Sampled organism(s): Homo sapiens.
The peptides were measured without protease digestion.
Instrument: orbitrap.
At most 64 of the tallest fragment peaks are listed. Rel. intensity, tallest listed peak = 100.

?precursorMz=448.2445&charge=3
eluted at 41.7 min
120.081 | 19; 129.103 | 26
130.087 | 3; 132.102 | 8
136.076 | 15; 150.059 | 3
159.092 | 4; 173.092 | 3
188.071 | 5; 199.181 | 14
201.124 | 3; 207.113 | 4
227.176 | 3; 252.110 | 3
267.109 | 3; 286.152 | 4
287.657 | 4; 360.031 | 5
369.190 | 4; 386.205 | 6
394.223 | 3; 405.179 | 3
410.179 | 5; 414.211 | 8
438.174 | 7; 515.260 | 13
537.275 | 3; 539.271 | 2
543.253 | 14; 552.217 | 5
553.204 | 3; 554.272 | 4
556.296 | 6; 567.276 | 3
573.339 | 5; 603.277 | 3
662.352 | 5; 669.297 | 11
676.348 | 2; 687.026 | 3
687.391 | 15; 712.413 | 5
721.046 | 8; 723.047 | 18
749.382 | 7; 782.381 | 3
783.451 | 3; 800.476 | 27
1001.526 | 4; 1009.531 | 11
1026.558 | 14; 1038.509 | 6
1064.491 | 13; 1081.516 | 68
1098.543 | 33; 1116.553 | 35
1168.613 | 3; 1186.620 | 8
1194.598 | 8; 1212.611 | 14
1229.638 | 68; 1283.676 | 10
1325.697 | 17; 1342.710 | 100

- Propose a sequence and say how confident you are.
  * REQEARGRDLL - 99%

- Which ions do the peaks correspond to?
  132.102 y1, 573.339 y5, 800.476 y7, 1186.620 y10, 286.152 b2, 414.211 b3, 543.253 b4, 1098.543 b9, 227.176 y2-18, 712.413 y6-17, 783.451 y7-17, 1168.613 y10-18, 1081.516 b9-17, 1194.598 b10-17, 515.260 a4

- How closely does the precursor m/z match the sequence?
  The calculated m/z comes out at 448.2444, for an error of +0.3 ppm.

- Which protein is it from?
  Rho guanine nucleotide exchange factor 40 (ARHGEF40, Q8TER5), residues 1244 to 1254.

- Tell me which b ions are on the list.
  b2, b3, b4 and b9.

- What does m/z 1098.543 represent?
  The identity of the m/z 1098.543 peak is b9: the first 9 residues (REQEARGRD), charge 1+.